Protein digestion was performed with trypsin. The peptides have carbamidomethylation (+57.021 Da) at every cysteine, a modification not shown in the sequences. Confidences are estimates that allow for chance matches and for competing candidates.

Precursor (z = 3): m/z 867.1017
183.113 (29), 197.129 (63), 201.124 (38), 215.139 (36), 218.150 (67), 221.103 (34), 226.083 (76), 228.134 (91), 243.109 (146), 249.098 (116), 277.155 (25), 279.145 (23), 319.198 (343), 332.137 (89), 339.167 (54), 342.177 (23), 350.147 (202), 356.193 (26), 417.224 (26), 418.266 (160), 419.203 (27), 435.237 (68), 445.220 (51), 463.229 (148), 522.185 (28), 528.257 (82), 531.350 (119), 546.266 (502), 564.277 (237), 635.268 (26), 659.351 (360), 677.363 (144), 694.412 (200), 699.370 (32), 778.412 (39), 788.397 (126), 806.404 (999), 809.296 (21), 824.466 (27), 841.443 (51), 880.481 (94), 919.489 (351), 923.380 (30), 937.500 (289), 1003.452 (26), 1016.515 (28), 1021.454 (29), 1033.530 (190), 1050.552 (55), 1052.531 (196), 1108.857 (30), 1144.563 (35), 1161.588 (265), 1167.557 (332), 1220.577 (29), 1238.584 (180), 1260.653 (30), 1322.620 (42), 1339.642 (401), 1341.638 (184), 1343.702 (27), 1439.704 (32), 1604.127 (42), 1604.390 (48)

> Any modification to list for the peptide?
Yes, it is modified: cyclisation to pyroglutamate on the N-terminus.

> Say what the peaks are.
218.150 y2+, 319.198 y3+, 418.266 y4+, 531.350 y5+, 694.412 y6+, 880.481 y8+, 937.500 y9+, 1052.531 y10+, 1167.557 y11+, 1238.584 y12+, 1339.642 y13+, 249.098 b2+, 350.147 b3+, 463.229 b4+, 564.277 b5+, 677.363 b6+, 806.404 b7+, 919.489 b8+, 1033.530 b9+, 1161.588 b10+, 1260.653 b11+, 201.124 y2-NH3+, 1220.577 y12-H2O+, 1322.620 y13-NH3+, 332.137 b3-H2O+, 445.220 b4-H2O+, 546.266 b5-H2O+, 659.351 b6-H2O+, 788.397 b7-H2O+, 1016.515 b9-NH3+, 1144.563 b10-NH3+, 1343.702 b12-H2O+, 221.103 a2+, 435.237 a4+, 778.412 a7+, 197.129 internal TL-H2O, 215.139 internal TL, 228.134 internal IN, 243.109 internal NQ, 277.155 internal YL, 342.177 internal NQV, 356.193 internal INQ

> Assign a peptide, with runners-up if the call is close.
[-17.0265]-QHTLTLEINQVTADDGGEYLVTAK (confidence 0.99)

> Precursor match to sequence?
theoretical_mz=867.1011; error=+0.7 ppm.